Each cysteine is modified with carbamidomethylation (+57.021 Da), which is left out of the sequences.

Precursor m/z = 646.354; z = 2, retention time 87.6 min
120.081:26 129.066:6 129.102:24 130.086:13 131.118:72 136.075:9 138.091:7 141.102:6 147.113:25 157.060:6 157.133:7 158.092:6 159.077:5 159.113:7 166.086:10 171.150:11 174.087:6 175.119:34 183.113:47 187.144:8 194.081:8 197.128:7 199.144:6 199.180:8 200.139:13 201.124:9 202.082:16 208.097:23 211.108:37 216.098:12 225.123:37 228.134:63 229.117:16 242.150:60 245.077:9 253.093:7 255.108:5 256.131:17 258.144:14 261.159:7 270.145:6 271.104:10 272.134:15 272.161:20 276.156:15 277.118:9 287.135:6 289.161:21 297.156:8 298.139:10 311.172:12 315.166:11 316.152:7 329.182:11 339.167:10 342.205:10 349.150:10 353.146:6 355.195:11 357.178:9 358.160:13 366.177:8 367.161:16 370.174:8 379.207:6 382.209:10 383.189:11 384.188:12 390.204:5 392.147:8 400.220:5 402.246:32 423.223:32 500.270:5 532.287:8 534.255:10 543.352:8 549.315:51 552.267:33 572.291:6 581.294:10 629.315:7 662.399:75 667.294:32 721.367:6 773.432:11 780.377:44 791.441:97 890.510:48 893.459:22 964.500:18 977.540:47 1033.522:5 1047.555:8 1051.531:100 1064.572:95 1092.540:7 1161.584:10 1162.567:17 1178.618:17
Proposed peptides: {"LNSSVELFLNR": "high"}
PTMs: none
Formula: C57H94N16O18
Intensity explained: 44%
Precursor neutral mass: 1290.693 Da
Order taken from the database: none
Assigned peaks:
| m/z | ion |
|---|---|
| 120.08 | immonium F |
| 158.09 | y1-NH3 |
| 174.09 | internal NS-CO |
| 175.12 | y1 |
| 200.14 | a2 |
| 201.12 | internal VE-CO |
| 202.08 | internal NS |
| 211.11 | b2-NH3 |
| 228.13 | b2 |
| 229.12 | internal VE |
| 261.16 | internal LF |
| 272.13 | y2-NH3 |
| 289.16 | y2 |
| 297.16 | b3-H2O |
| 298.14 | b3-NH3 |
| 315.17 | b3 |
| 316.15 | internal SVE |
| 342.21 | internal VEL |
| 384.19 | b4-H2O |
| 390.20 | internal ELF |
| 402.25 | y3 |
| 532.29 | y4-NH3 |
| 549.32 | y4 |
| 581.29 | y10-NH3^2+ |
| 662.40 | y5 |
| 773.43 | y6-H2O |
| 791.44 | y6 |
| 890.51 | y7 |
| 977.54 | y8 |
| 1047.56 | y9-NH3 |
| 1064.57 | y9 |
| 1161.58 | y10-NH3 |
| 1178.62 | y10 |

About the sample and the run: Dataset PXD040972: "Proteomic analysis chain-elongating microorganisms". Conditions of this sample: organism: Clostridium kluyveri-dominated enrichment culture; material: cell pellet; medium: mineral medium. The digest was prepared with trypsin. Recorded with HCD fragmentation (instrument: Q Exactive).